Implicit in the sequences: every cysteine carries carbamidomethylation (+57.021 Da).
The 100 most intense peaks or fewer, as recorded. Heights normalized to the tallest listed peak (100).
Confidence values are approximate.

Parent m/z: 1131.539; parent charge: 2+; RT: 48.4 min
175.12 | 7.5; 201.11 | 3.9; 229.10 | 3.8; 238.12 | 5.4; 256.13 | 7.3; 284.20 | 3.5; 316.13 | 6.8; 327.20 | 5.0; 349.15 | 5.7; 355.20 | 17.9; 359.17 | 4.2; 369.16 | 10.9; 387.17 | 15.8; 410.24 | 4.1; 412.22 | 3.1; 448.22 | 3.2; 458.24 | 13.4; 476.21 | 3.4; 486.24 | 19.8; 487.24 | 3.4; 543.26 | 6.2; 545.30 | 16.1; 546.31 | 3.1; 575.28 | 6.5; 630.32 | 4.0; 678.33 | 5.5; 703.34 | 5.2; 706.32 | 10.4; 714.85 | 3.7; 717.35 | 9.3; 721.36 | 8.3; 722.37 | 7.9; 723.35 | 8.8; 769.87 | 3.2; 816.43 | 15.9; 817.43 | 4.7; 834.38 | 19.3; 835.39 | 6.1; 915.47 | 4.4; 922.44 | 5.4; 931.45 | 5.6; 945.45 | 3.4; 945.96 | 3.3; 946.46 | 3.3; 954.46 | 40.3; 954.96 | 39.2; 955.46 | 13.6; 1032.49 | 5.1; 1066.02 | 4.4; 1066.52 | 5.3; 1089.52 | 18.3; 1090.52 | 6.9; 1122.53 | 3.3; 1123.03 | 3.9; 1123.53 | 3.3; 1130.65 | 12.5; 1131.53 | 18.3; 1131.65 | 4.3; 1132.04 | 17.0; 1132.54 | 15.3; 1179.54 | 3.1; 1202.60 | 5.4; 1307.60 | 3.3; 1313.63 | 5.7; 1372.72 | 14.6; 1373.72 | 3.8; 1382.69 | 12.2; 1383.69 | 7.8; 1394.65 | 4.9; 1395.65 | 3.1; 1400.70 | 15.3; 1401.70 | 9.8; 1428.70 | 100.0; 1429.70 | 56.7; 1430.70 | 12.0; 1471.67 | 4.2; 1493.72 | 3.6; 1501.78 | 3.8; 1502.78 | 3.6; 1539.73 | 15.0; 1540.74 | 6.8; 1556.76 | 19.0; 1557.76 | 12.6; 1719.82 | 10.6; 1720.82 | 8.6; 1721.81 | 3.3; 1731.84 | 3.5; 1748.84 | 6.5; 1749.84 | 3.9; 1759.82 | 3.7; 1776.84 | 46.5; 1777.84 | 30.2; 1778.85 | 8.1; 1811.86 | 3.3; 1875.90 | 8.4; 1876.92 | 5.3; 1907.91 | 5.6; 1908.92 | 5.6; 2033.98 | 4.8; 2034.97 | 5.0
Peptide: MPSAVGYQPT(+27.99)LGTDVGDLQER (prob. 0.90)
Mods: formylation on T10; Intensity explained: 62%; Cleavages seen: 14 of 20; Species: Synechocystis sp.; Neutral mass: 2261.063 Da
Fragment ions: y1 175.12, a2 201.11, b2 229.10, internal PSA-H2O 238.12, internal PSA 256.13, b3 316.13, internal GYQ 349.15, internal PSAV 355.20, a4 359.17, b4-H2O 369.16, b4 387.17, internal PSAVG 412.22, internal VGYQ 448.22, a5 458.24, b5 486.24, b5 iso1 487.24, b6 543.26, y4 545.30, y4 iso1 546.31, internal PSAVGY 575.28, a7 678.33, b7 706.32, y13++ 714.85, y6 717.35, y14-H2O++ 769.87, b8 834.38, b8 iso1 835.39, y9 1032.49, y20++ 1066.02, y20++ iso1 1066.52, y10 1089.52, y10 iso1 1090.52, precursor-H2O++ 1122.53, precursor-H2O++ iso1 1123.03, precursor-H2O++ iso2 1123.53, y11 1202.60, y13 1428.70, y13 iso1 1429.70, y13 iso2 1430.70, y14-NH3 1539.73, y14-NH3 iso1 1540.74, y14 1556.76, y14 iso1 1557.76, y15 1719.82, y15 iso1 1720.82, y15 iso2 1721.81, y16-NH3 1759.82, y16 1776.84, y16 iso1 1777.84, y16 iso2 1778.85, y17 1875.90, y17 iso1 1876.92, y19 2033.98, y19 iso1 2034.97

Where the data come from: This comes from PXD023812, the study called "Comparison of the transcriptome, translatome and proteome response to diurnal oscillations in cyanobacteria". Source species: Synechocystis sp. PCC 6803 substr. GT-I. Sample details: strain: PCC 6803 substrain GT-I; material: cells; medium: BG-11; setting: turbidostat photobioreactor, artificial day-night light regime, 7% CO2. Protease for the digest: trypsin. These are HCD spectra acquired on Q Exactive HF.